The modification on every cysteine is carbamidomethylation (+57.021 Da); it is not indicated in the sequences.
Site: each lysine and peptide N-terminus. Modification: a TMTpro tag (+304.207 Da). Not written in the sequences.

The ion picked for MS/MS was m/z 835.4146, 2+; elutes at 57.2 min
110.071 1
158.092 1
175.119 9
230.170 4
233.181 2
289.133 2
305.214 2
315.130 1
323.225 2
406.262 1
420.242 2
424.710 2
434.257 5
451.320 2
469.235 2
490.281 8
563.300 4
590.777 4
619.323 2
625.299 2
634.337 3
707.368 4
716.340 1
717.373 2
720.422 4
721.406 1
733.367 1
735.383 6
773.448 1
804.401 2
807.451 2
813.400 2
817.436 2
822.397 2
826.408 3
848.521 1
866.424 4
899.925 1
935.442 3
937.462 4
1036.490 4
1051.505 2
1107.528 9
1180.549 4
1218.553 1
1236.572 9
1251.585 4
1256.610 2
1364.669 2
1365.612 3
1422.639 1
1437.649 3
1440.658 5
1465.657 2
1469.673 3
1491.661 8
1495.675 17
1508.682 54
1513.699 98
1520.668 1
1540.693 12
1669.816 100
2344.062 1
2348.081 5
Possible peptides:
- EEATMANEALMR 0.99
Calculated monoisotopic mass: 1668.8136 Da | Precursor error: +0.6 ppm | Intensity explained: 44% | Backbone bonds with an ion: 11 of 11 | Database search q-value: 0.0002 | Taxon: Rattus norvegicus | Observed mass: 1668.815 Da | Order taken from the database: none
Fragment assignments: 175.119 y1, 490.281 y4, 619.323 y5, 733.367 y6, 804.401 y7, 935.442 y8, 1036.490 y9, 1107.528 y10, 1236.572 y11, 434.257 b1, 563.300 b2, 634.337 b3, 735.383 b4, 866.424 b5, 937.462 b6, 1051.505 b7, 1180.549 b8, 1251.585 b9, 1364.669 b10, 158.092 y1-NH3, 289.133 y2-NH3, 716.340 y6-NH3, 1218.553 y11-H2O, 717.373 b4-H2O, 406.262 a1, 826.408 precursor-H2O++, 1669.816 precursor, 315.130 int. ANE, 305.214 intact tag

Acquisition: The biological source of the sample is Rattus norvegicus. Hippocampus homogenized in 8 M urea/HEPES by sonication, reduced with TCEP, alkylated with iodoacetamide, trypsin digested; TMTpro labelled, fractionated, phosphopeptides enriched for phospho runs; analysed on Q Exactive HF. Proteins were proteolysed with trypsin. The measurements were made on Q Exactive HF.